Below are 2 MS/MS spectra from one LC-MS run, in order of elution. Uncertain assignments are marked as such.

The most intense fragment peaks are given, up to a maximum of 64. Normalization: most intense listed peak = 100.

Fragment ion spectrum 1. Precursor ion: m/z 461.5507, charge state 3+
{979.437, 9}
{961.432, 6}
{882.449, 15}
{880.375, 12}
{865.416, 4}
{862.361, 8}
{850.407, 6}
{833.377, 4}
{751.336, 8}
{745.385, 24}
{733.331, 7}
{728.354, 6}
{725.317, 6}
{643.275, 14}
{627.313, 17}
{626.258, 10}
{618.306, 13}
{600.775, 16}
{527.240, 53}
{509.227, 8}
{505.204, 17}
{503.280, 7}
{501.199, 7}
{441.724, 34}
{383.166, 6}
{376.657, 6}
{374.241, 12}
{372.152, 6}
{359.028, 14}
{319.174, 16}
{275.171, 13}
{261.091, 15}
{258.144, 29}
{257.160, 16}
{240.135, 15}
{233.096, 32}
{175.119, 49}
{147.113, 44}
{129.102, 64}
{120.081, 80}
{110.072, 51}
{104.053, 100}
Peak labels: 147.113 = y1 +K, 275.171 = y2 +Q, 374.241 = y3 +V, 503.280 = y4 +E, 745.385 = y6 +NQ, 882.449 = y7 +H, 441.724 = y7++, 618.306 = y10++ +E[-18.0106]EL, 501.199 = b4, 376.657 = b6++ +HN, 880.375 = b7 +Q, 505.204 = b8++ +E, 129.102 = y1-H2O, 257.160 = y2-H2O, 258.144 = y2-NH3, 728.354 = y6-NH3, 865.416 = y7-NH3, 862.361 = b7-H2O, 372.152 = int(NQE), 104.053 = Imm-M, 110.072 = Imm-H
Best candidate: M[+15.9949]E[-18.0106]ELHNQEVQK
Confidence: low
Close rivals: M[+15.9949]EE[-18.0106]LHNQEVQK (low)
Same sequence; the site is what is uncertain.
Organism: Mus musculus

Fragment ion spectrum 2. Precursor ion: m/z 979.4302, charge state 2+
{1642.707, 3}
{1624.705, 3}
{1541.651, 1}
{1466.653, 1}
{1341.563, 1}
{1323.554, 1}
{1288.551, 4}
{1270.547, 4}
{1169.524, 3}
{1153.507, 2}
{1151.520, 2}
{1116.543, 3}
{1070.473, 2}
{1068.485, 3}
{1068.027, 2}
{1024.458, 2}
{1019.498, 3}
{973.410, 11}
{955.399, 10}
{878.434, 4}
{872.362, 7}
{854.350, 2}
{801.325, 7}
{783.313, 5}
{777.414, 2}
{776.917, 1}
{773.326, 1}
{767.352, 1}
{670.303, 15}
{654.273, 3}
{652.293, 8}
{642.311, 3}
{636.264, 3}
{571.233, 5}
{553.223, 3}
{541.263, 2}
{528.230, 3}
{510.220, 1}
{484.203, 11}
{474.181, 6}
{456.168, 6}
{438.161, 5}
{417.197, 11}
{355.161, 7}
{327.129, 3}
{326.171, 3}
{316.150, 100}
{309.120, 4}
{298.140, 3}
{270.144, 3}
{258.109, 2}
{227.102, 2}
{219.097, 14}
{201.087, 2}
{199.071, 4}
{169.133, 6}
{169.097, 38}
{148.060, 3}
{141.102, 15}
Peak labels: 148.060 = y1 +E, 219.097 = y2 +A, 316.150 = y3 +P, 417.197 = y4 +T, 1288.551 = y12, 201.087 = b2 +EA, 258.109 = b3 +G, 474.181 = b5 +SE, 571.233 = b6 +P, 670.303 = b7 +V, 767.352 = b8 +P, 1024.458 = b10 +EQ, 1153.507 = b11 +E, 1541.651 = b15, 1642.707 = b16 +T, 298.140 = y3-H2O, 1270.547 = y12-H2O, 1466.653 = y14-H2O, 327.129 = b4-H2O, 456.168 = b5-H2O, 553.223 = b6-H2O, 652.293 = b7-H2O, 1624.705 = b16-H2O, 642.311 = a7, 141.102 = int(PA-CO), 169.097 = int(PA), 227.102 = int(EP), 270.144 = int(ATP), 326.171 = int(EPV), 355.161 = int(PEQ), 484.203 = int(PEQE)
Best candidate: EAGSEPVPEQESTEATPAE
Confidence: moderate

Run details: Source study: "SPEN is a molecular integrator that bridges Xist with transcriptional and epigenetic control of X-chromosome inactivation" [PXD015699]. The biological material was derived from Mus musculus. Nuclear extracts from 50 million cells, sonication and Benzonase digestion, overnight GFP-trap magnetic agarose immunoprecipitation, five washes. Sample details: material: nuclear extract; extract: GFP-trap immunoprecipitate. Digested with trypsin. Fragment spectra were generated by HCD and measured on Q Exactive HF-X.